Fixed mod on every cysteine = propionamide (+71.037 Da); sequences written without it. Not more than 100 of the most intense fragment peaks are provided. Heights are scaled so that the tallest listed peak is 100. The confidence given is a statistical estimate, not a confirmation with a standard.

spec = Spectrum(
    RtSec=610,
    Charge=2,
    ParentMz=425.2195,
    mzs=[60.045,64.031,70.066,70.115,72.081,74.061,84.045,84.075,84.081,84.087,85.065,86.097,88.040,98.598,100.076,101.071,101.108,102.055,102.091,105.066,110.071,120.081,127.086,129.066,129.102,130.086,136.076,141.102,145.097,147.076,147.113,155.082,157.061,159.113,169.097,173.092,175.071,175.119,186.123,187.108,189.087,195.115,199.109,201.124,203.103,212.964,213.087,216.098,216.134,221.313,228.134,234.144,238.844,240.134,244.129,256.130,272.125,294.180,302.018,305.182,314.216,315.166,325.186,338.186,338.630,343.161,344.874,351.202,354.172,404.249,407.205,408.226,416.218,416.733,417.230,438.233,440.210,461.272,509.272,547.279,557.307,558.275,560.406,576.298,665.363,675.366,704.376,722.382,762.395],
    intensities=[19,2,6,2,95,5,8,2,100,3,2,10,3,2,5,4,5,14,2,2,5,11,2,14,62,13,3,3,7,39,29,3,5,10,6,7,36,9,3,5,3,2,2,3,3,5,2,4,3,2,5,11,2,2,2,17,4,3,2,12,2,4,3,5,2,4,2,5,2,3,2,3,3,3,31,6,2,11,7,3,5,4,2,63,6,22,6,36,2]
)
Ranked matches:
1. SSVN[Deamidated]GVASK	99%
Formula: C34H60N10O15
Calculated monoisotopic mass: 848.4240 Da
Mass error: +0.6 ppm
Explained intensity: 66%
Bonds covered: 8 of 8
Species: Bos taurus
Measured neutral mass: 848.424 Da
Fragment ions:
84.081  immonium K-NH3
72.081  immonium V
576.298  y6
129.102  y1-H2O
147.076  a2
175.071  b2
147.113  y1
675.366  y7
60.045  a1
256.130  b3-H2O
130.086  y1-NH3
305.182  y3
234.144  y2
461.272  y5
159.113  internal SV-CO
169.097  internal SV-H2O
187.108  internal SV
228.134  internal GVA
157.061  b2-H2O
101.108  immonium K
338.186  y7++
315.166  internal GVAS
272.125  internal VN[Deamidated]G
343.161  internal N[Deamidated]GVA
416.218  p-H2O++
216.134  y2-H2O
404.249  y4
762.395  y8

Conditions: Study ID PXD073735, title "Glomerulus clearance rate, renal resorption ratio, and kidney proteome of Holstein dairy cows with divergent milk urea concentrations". Species sampled: Bos taurus. Recorded for this sample: strain: German Holstein; material: kidney cortex and medulla; medium: total mixed ration, 15% crude protein. Protease for the digest: trypsin. The mass spectrometer used for acquisition was Q Exactive HF.